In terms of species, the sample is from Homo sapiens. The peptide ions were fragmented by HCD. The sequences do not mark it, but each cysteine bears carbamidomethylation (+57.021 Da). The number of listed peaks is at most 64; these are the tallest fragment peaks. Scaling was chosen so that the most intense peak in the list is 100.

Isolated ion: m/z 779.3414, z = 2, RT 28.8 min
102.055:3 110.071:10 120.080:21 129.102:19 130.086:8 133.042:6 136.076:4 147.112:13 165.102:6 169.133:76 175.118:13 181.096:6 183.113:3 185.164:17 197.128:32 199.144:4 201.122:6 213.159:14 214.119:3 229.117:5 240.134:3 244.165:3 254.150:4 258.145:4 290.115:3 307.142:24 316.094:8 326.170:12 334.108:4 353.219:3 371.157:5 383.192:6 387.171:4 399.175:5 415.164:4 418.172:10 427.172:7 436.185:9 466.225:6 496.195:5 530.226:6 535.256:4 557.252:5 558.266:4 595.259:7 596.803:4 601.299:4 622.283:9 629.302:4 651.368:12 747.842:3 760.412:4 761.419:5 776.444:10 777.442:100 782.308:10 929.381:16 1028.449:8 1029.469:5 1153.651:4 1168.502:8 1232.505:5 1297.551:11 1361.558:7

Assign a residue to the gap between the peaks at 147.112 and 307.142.
That is a gap of 160.030, so it matches cysteine (C) with carbamidomethylation (residue mass 160.031).

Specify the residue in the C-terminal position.
K = lysine.

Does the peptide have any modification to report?
Yes - oxidation on M5.

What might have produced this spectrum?
PVEGM(ox)VFCSVECK
Chance of being right: 0.99

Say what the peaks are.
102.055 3 Imm-E
110.071 10 ?
120.080 21 Imm-F
129.102 19 y1-H2O
130.086 8 y1-NH3
133.042 6 Imm-C(cam)
136.076 4 ?
147.112 13 y1
165.102 6 ?
169.133 76 a2
175.118 13 ?
181.096 6 ?
183.113 3 ?
185.164 17 ?
197.128 32 b2
199.144 4 ?
201.122 6 int VE-CO
213.159 14 ?
214.119 3 ?
229.117 5 int VE
240.134 3 ?
244.165 3 ?
254.150 4 ?
258.145 4 ?
290.115 3 y2-NH3
307.142 24 y2
316.094 8 int EGM(ox)-H2O
326.170 12 b3
334.108 4 int EGM(ox)
353.219 3 ?
371.157 5 ?
383.192 6 b4
387.171 4 ?
399.175 5 ?
415.164 4 ?
418.172 10 y3-H2O
427.172 7 ?
436.185 9 y3
466.225 6 b5-CH4SO
496.195 5 ?
530.226 6 b5
535.256 4 y4
557.252 5 ?
558.266 4 ?
595.259 7 ?
596.803 4 ?
601.299 4 ?
622.283 9 y5
629.302 4 ?
651.368 12 ?
747.842 3 ?
760.412 4 ?
761.419 5 ?
776.444 10 ?
777.442 100 ?
782.308 10 y6
929.381 16 y7
1028.449 8 y8
1029.469 5 ?
1153.651 4 ?
1168.502 8 y10-CH4SO
1232.505 5 y10
1297.551 11 y11-CH4SO
1361.558 7 y11